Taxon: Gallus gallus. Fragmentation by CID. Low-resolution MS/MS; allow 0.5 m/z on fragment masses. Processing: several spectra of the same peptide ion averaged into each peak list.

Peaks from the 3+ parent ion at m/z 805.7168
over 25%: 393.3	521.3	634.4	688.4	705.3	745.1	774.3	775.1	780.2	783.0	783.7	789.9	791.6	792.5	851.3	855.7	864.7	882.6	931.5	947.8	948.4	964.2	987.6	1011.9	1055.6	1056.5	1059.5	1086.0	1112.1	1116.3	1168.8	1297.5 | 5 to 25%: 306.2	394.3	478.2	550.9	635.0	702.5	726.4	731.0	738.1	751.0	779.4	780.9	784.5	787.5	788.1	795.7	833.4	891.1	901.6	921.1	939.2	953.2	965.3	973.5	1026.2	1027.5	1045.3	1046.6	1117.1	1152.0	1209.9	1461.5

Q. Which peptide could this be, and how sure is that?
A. LMDSQLYLGFEYYSAIQSMR
Confidence: very strong

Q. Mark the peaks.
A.
306.2 → y2
393.3 → y3
394.3 → y3 iso1
478.2 → y8^2
521.3 → y4
634.4 → y5
688.4 → b6
705.3 → y6
726.4 → y12^2
731.0 → b12^2
783.0 → y13^2
792.5 → y7
833.4 → b7-H2O
855.7 → b14^2 or y14-H2O^2
864.7 → y14^2
882.6 → b15-H2O^2
921.1 → y15^2
939.2 → b16-H2O^2
947.8 → b16^2
1011.9 → b17^2
1046.6 → b18-H2O^2
1055.6 → b18^2
1086.0 → y18^2
1112.1 → b19-H2O^2
1152.0 → y19^2